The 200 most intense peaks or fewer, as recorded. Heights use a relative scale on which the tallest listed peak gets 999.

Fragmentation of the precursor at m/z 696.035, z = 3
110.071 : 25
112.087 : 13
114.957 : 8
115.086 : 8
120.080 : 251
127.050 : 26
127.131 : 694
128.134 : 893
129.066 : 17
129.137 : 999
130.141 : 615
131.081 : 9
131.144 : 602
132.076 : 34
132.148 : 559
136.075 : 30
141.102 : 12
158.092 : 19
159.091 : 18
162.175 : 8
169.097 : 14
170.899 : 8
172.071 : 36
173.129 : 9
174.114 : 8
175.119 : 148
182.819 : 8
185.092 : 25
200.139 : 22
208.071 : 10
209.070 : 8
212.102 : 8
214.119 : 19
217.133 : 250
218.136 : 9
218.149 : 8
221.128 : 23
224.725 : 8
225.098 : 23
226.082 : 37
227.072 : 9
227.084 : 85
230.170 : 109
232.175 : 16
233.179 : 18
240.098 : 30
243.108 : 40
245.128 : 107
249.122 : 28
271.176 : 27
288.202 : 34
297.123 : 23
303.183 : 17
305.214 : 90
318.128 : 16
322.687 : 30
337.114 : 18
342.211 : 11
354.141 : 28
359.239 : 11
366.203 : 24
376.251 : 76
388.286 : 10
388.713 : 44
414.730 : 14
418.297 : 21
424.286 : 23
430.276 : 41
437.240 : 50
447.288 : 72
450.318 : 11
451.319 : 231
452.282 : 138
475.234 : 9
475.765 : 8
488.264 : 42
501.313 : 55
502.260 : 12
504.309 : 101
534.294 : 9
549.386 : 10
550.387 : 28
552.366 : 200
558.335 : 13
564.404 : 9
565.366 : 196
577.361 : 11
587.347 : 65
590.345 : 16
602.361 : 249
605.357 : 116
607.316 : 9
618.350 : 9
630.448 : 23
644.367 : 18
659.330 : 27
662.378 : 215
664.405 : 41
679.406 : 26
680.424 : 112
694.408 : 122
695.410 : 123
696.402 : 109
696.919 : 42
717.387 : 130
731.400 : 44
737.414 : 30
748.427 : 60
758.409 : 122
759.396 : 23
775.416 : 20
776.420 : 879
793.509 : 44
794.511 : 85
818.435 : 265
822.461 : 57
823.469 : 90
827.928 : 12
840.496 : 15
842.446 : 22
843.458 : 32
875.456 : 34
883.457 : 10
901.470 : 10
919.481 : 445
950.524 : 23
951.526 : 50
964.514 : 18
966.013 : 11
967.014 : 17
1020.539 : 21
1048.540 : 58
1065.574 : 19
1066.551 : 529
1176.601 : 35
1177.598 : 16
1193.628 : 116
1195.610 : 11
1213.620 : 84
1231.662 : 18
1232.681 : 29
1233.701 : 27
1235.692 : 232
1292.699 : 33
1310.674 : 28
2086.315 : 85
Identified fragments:
immonium R-NH3: 112.09
immonium F: 120.08
reporter: 127.13
reporter: 128.13
int. AG: 129.07
reporter: 129.14
reporter: 130.14
reporter: 131.14
reporter: 132.15
y1-NH3: 158.09
int. GN: 172.07
y1: 175.12
int. NP: 212.10
int. AAA: 214.12
int. PF-CO: 217.13
int. PF-CO M+1: 218.14
int. FT-CO: 221.13
int. PF: 245.13
int. FT: 249.12
y2-NH3: 271.18
y2: 288.20
whole tag: 305.21
int. TTD: 318.13
y3-NH3: 342.21
y3: 359.24
b1: 376.25
y4: 430.28
b2: 447.29
y5: 501.31
b3: 504.31
a4: 577.36
b4-H2O: 587.35
y6: 602.36
b4: 605.36
y11^2: 607.32
b5-H2O: 644.37
b5: 662.38
y7: 717.39
a6: 748.43
b6-H2O: 758.41
b6-NH3: 759.40
b6: 776.42
y8: 818.44
y9-H2O: 901.47
y9: 919.48
b8: 1020.54
y10-H2O: 1048.54
y10: 1066.55
y11-H2O: 1195.61
y11: 1213.62
y12: 1310.67
Peptide call: (+304.21)-AAGTGNPFFTTDTAAALR (prob. 99%)
Mods: a TMTpro tag on the N-terminus; Chemical formula: C86[13C]7H145N23[15N]2O29; Calculated mass: 2085.0816 Da; Intensity explained: 71%; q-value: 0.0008; Precursor neutral mass: 2085.083 Da; Termini: one end was not made by the enzyme; Order not shown by the fragments: none

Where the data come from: Protease for the digest: trypsin. Spectrometer: Orbitrap Exploris 480. Where isotope peaks gave a fragment's charge, it was converted to its singly charged m/z.